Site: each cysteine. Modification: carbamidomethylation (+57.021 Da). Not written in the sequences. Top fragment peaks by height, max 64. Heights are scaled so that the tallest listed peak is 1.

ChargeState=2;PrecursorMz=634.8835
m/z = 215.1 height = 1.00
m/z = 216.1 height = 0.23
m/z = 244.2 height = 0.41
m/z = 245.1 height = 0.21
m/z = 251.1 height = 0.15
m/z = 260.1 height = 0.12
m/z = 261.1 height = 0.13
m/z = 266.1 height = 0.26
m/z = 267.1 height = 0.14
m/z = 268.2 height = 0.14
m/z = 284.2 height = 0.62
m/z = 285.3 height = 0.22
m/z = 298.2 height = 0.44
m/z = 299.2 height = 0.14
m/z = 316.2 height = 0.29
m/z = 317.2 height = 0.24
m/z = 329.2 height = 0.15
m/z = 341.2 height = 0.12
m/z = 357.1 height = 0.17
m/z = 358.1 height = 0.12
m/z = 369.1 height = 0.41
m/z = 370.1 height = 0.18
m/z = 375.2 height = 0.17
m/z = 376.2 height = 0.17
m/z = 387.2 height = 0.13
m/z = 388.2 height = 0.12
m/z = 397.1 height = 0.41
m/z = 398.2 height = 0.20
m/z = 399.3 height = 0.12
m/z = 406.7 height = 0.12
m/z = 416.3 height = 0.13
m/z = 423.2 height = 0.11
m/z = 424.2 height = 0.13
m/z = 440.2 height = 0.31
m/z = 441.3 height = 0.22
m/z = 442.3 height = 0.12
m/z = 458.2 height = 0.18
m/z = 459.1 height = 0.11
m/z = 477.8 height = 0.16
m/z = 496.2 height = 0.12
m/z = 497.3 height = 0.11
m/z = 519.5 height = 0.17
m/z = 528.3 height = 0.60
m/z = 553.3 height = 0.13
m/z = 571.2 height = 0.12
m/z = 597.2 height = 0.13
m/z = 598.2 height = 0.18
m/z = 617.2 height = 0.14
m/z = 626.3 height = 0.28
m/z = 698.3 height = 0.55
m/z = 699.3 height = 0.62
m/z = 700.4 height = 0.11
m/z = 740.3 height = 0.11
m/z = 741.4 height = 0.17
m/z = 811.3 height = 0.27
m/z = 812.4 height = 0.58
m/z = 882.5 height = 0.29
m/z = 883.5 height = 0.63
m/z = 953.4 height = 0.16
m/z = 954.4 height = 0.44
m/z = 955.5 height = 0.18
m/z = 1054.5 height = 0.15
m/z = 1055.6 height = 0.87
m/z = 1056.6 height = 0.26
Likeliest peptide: TLTAAITTVLHK
Assignment confidence: confident
Elemental formula: C57H101N15O17
Error: +1.9 ppm
Explained intensity: 41%
Cleavages seen: 9 of 11
Taxon: Bacillus subtilis
Stretches of unproven order: T1-L2, H11-K12
Labelled peaks: 284.2 [y2], 397.1 [y3], 496.2 [y4], 597.2 [y5], 698.3 [y6], 811.3 [y7], 882.5 [y8], 953.4 [y9], 1054.5 [y10], 528.3 [y10 2+], 215.1 [b2], 316.2 [b3], 387.2 [b4], 458.2 [b5], 571.2 [b6], 266.1 [y2-H2O], 298.2 [b3-H2O], 369.1 [b4-H2O], 440.2 [b5-H2O], 553.3 [b6-H2O]

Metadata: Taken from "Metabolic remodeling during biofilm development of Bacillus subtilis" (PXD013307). The sample analysed here came from Bacillus subtilis subsp. subtilis NCIB 3610 = ATCC 6051 = DSM 10. Experimental condition: strain: NCIB 3610; material: pellicle biofilm cells; time: 32 h. The digestion used trypsin. Frag. method: HCD. Expect fragment mass errors of up to 0.5 m/z.